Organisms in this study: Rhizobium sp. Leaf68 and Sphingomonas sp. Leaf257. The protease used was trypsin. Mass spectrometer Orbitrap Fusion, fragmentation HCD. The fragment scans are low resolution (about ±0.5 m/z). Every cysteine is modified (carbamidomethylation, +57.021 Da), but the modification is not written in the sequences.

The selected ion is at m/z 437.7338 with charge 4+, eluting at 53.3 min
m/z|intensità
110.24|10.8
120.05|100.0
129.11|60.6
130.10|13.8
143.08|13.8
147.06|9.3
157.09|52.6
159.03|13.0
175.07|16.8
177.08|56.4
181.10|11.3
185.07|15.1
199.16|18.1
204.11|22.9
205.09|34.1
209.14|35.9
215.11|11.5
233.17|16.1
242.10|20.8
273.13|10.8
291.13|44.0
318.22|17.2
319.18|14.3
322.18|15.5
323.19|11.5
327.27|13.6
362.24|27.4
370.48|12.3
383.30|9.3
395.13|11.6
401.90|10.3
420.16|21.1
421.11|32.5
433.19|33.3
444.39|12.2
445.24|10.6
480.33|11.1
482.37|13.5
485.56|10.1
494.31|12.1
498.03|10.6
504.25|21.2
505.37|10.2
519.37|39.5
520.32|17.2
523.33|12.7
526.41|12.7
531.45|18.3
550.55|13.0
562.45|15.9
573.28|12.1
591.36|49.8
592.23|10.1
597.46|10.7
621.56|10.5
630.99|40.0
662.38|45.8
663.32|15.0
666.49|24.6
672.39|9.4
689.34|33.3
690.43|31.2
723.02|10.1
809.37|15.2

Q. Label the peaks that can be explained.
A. 147.06 = y1 +K, 204.11 = y2 +G, 291.13 = y3 +S, 362.24 = y4 +A, 433.19 = y5 +A, 504.25 = y6 +A, 591.36 = y7 +S, 662.38 = y8 +A, 809.37 = y9 +F, 562.45 = y12++ +ADK, 630.99 = y13++ +H, 421.11 = y13+++, 666.49 = y14++ +A, 723.02 = y15++ +L, 157.09 = b2 +VG, 273.13 = y3-H2O, 573.28 = y7-H2O, 129.11 = a2 or y1-H2O, 120.05 = Imm-F, 592.23 = y7 isotope, 663.32 = y8 isotope

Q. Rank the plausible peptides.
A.
1) VGFLAHADKFASAAASGK [near certain]

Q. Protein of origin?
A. Carbon starvation protein A (HKX05_15255, A0A7Y7QVZ9, Sphingomonas sanguinis), residues 599 to 616; it is shared, with other genes numbering 4.

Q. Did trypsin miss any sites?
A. 1 found, after K9.